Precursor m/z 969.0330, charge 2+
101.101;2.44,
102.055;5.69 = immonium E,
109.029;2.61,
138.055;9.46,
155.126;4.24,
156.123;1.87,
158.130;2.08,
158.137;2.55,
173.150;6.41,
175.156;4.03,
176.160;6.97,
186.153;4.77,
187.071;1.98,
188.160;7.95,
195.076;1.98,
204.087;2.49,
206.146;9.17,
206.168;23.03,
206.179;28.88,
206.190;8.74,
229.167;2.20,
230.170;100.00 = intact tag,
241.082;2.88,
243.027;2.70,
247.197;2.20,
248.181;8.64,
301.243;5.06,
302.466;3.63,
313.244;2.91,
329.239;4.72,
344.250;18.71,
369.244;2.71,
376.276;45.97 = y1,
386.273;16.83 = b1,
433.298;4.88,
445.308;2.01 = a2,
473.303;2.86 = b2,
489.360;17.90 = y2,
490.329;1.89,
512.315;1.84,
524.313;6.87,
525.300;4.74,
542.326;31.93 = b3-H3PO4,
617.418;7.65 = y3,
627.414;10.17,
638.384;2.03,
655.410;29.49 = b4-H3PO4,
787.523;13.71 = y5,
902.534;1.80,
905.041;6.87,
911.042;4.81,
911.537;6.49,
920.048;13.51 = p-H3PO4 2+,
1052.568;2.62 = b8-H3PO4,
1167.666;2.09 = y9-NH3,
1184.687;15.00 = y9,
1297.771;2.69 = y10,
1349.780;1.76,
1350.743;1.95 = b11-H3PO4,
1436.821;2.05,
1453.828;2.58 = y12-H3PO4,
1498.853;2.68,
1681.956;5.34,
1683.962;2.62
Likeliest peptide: (+229.16)-RSS(+79.97)LPNGEGLQLK(+229.16)
ID confidence: 95%
Precursor mass error: -1.8 ppm; Matched intensity: 55%; Bonds covered: 8 of 12; Protein's organism: Homo sapiens

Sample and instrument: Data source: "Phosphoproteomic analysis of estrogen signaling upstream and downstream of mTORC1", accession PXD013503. Species: Homo sapiens. Experimental condition: strain: MCF-7; material: cells; mixed conditions: estrogen; estrogen plus rapamycin. MS instrument: Q Exactive.